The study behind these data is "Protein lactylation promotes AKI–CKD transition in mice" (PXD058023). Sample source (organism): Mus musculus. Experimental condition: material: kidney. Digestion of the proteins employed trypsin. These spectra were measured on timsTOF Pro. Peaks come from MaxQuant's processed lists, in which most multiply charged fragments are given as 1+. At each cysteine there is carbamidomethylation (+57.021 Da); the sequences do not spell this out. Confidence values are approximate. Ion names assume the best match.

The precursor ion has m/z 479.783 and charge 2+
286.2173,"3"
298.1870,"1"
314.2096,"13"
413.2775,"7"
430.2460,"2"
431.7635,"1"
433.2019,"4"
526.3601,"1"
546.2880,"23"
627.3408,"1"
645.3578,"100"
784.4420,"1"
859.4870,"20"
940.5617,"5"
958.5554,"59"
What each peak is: a2 = 286.2173; b2 = 314.2096; b3 = 413.2775; y6 2+ = 430.2460; y3 = 433.2019; b4 = 526.3601; y4 = 546.2880; y5-H2O = 627.3408; y5 = 645.3578; b6 = 784.4420; y6 = 859.4870; parent = 958.5554
Candidate peptides:
#1 VK(hib)VLEER, high, 90%
PTMs: hydroxyisobutyrylation on K2
Theoretical neutral mass: 957.5495 Da
Source protein: Nuclear mitotic apparatus protein 1 (Numa1, E9Q7G0)
Residues: 1513-1519